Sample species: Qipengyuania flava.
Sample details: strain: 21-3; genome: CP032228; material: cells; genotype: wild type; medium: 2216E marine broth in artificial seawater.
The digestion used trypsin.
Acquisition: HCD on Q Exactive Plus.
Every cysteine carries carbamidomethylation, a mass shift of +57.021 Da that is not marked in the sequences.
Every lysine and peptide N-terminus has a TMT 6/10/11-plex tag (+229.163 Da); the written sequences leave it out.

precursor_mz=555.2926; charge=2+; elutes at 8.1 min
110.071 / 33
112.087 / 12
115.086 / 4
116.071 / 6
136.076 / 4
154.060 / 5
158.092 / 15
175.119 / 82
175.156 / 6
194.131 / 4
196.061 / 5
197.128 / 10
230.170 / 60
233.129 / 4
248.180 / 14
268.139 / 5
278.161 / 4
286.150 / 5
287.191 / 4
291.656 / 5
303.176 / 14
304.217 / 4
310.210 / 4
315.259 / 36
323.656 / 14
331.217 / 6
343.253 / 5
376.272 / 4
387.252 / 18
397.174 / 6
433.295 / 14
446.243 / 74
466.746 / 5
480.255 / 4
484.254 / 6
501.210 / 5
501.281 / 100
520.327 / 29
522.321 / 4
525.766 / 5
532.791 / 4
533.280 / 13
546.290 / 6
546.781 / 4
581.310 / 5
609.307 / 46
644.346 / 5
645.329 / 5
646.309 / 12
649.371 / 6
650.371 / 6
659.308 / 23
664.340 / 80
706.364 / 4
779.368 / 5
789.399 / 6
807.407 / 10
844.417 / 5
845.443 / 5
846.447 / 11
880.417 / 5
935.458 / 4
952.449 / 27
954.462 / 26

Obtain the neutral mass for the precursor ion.
The expression (m/z − 1.00728) × 2 evaluates to 1108.571 Da.

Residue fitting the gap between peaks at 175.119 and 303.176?
The gap comes to 128.057. The residue that fits is glutamine (Q), residue mass 128.059.

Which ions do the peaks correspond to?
{"y1 +R": 175.119, "y2 +Q": 303.176, "y4 +PT": 501.281, "y5 +Y": 664.340, "y6 +D": 779.368, "b1 +T": 331.217, "b2 +D": 446.243, "b3 +Y": 609.307, "b4 +P": 706.364, "b5 +T": 807.407, "b6 +Q": 935.458, "y1-NH3": 158.092, "y2-NH3": 286.150, "y4-NH3": 484.254, "b5-H2O": 789.399, "a3": 581.310, "prec-H2O^2": 546.290, "prec-NH3^2": 546.781, "imm R-NH3": 112.087, "imm Y": 136.076, "cleaved tag": 230.170}

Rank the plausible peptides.
* TDYPTQR, 0.99

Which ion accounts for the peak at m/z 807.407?
At m/z 807.407: b5, corresponding to the first 5 residues (TDYPT), charge 1+.

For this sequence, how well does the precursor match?
The calculated m/z is 555.2931, so the error is -0.8 ppm.